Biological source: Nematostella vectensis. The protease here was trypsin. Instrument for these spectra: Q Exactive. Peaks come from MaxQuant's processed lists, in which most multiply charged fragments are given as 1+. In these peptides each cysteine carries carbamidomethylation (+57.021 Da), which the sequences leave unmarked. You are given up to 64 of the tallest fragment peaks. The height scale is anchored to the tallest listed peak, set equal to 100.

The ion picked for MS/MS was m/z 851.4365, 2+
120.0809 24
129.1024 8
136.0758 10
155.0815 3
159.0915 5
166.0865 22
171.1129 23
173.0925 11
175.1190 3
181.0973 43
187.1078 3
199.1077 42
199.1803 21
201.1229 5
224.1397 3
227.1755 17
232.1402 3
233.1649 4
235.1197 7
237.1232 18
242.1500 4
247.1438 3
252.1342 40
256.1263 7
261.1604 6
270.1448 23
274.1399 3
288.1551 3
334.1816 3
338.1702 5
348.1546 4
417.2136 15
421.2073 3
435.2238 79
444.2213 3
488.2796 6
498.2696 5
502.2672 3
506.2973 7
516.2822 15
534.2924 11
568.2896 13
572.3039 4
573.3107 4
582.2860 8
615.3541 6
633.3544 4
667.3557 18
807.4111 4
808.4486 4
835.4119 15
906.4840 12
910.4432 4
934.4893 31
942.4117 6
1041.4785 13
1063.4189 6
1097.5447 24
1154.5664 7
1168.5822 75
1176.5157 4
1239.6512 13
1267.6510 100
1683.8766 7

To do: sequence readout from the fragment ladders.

Precursor neutral mass is 1700.858 Da (m/z 851.4365, charge state 2+).

Beginning at water plus a proton (19.018), read the y ions from the C-terminus:
y1 166.0865: +147.0687 = F
y2 237.1232: +71.0367 = A
y3 338.1702: +101.0470 = T
y4 435.2238: +97.0536 = P
y5 534.2924: +99.0686 = V
MH+ - last y ion: 1167.57 = a gap, not read here

b fragments, read from the N-terminus, starting with one proton (1.007):
b2 227.1755: +226.1682 = a gap consistent with L/I + L/I
b 835.4119: +608.2364 = a gap, not read here
b 934.4893: +99.0774 = V
b 1097.5447: +163.0554 = Y
b 1168.5822: +71.0375 = A
b 1267.6510: +99.0688 = V

Reading, N- to C-terminus: {226.1682}{608.2364}VYAVPTAF (unresolved stretches are given as masses).

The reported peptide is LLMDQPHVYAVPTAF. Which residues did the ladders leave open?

226.1682 Da is LL, whose residues add up to 226.168.
608.2364 Da is MDQPH, whose residues add up to 608.238.
Total: 1700.860 Da calculated, 1700.858 Da from the precursor.

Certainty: 0.99
Marked peaks: immonium F = 120.0809, immonium Y = 136.0758, internal TA-H2O = 155.0815, y1 = 166.0865, internal AV = 171.1129, internal TA = 173.0925, internal PT-H2O = 181.0973, internal PT = 199.1077, a2 = 199.1803, b2 = 227.1755, internal PH = 235.1197, y2 = 237.1232, internal PTA-H2O = 252.1342, internal PTA = 270.1448, y3 = 338.1702, y4-H2O = 417.2136, y4 = 435.2238, y5-H2O = 516.2822, y5 = 534.2924, internal PHVYA = 568.2896, internal PHVYAV = 667.3557, b7 = 835.4119, a8 = 906.4840, b8 = 934.4893, b9 = 1097.5447, b10 = 1168.5822, a11 = 1239.6512, b11 = 1267.6510